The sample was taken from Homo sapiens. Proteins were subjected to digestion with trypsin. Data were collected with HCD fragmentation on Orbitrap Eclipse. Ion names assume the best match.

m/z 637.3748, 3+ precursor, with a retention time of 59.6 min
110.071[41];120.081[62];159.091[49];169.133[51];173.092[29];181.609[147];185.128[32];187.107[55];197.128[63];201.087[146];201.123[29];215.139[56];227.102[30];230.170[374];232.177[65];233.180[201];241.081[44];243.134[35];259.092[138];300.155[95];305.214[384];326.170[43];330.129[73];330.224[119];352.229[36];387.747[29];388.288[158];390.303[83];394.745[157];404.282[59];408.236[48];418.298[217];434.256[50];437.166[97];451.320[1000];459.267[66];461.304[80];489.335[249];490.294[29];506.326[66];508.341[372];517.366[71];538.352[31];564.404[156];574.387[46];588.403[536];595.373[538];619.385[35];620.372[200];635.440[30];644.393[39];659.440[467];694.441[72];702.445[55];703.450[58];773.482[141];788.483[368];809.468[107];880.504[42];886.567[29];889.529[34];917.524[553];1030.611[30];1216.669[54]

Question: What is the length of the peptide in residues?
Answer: 13 residues long.

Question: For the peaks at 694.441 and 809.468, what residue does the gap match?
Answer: It works out to 115.027, which fits aspartate (D) (residue mass 115.027).

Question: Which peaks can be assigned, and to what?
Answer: [(451.320, "y1"), (917.524, "b6"), (595.373, "y3"), (588.403, "b3"), (659.440, "b4"), (305.214, "cleaved tag"), (508.341, "y2"), (788.483, "b5"), (489.335, "b2"), (418.298, "b1"), (201.087, "int(AE)"), (259.092, "int(EE)"), (809.468, "y5"), (300.155, "int(VAE)"), (390.303, "a1"), (330.129, "int(AEE)"), (694.441, "y4"), (215.139, "int(EL-28)"), (187.107, "int(VS)"), (1216.669, "b9"), (241.081, "int(EE-18)"), (880.504, "y6"), (243.134, "int(EL)"), (889.529, "a6"), (185.128, "int(LA)"), (1030.611, "b7"), (173.092, "int(AE-28)")]

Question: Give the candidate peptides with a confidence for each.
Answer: [TMTpro]-LAVAEELADVSGK[TMTpro] - 0.99

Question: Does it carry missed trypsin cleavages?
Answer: Missed cleavages: none.